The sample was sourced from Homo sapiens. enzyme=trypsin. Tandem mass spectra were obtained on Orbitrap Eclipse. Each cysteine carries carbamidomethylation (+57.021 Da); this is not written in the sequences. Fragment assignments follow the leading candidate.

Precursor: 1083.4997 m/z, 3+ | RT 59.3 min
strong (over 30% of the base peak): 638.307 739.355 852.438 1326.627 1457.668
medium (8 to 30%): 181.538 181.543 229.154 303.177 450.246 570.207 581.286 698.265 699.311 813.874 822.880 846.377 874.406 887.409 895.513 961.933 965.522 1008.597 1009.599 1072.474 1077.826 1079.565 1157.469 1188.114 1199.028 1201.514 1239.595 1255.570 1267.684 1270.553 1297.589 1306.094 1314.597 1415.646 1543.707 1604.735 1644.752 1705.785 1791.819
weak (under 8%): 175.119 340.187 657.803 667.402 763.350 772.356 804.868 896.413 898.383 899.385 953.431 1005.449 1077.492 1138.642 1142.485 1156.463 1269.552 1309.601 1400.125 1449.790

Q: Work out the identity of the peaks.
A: y1 = 175.12, y2 = 303.18, y3 = 450.25, y4 = 581.29, y5 = 638.31, y6 = 739.36, y7 = 852.44, y8 = 965.52, y9 = 1079.57, y10 = 1239.60, y11 = 1326.63, y12 = 1457.67, y13 = 1604.74, y14 = 1705.79, b5 = 699.31, b6 = 846.38, b8 = 1072.47, b9 = 1201.51, b10 = 1314.60, b10(2+) = 657.80, b11 = 1415.65, b12 = 1543.71, b12(2+) = 772.36, b13 = 1644.75, b13(2+) = 822.88, b14 = 1791.82, b14(2+) = 896.41, b15(2+) = 961.93, b16(2+) = 1005.45, b18(2+) = 1142.49, b19(2+) = 1199.03, b20(2+) = 1255.57, b21(2+) = 1306.09, b23(2+) = 1400.13, y11-17 = 1309.60, b12-18(2+) = 763.35, b13-18(2+) = 813.87, b14-18(2+) = 887.41, p-18(3+) = 1077.49, p-17(3+) = 1077.83

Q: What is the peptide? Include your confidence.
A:
1) YSEYRFPEELTQTFMSCNLITGMFQR, high

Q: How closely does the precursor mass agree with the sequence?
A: Compared with the calculated m/z (1083.4998), the error amounts to -0.1 ppm.

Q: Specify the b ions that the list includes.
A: b5, b6, b8, b9, b10, b11, b12, b13, b14, b15, b16, b18, b19, b20, b21 and b23.

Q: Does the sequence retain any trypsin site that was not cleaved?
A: Missed after R5; count 1.